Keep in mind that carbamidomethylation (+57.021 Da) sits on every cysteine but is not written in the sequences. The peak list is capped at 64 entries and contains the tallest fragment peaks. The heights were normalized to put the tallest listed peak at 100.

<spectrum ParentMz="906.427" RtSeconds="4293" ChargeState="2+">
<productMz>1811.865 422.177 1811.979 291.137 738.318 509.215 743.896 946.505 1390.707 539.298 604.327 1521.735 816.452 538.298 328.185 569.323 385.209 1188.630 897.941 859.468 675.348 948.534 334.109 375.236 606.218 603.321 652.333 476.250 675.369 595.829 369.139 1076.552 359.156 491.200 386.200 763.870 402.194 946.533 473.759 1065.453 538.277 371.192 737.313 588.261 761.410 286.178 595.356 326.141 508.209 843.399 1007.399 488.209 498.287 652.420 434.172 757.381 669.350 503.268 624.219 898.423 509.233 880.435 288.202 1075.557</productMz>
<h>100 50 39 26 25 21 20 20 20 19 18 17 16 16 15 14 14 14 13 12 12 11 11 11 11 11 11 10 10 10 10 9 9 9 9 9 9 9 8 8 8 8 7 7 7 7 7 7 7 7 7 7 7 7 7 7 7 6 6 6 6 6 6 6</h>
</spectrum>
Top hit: (+27.99)-VYMSDLESALHYSLR (highly likely)
Mods: formylation on the N-terminus | Calculated mass: 1810.8560 Da | Share of listed intensity explained: 46% | Bonds covered: 11 of 14 | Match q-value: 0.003 | Neutral mass: 1810.839 Da | Residues whose order the peaks leave open: V1-Y2, A9-L10, L14-R15
Labelled peaks: 288.202 is y2 | 375.236 is y3 | 538.298 is y4 | 675.348 is y5 | 859.468 is y7 | 946.505 is y8 | 473.759 is y8^2 | 1075.557 is y9 | 538.277 is y9^2 | 1188.630 is y10 | 652.333 is y11^2 | 1390.707 is y12 | 1521.735 is y13 | 291.137 is b2 | 422.177 is b3 | 509.215 is b4 | 737.313 is b6 | 491.200 is b4-18 | 606.218 is b5-18 | 1811.865 is precursor | 334.109 is int(MSD)

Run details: Sample conditions: extract: PBS wash with protease inhibitors. The enzyme used for digestion was trypsin. Instrument used: timsTOF Pro.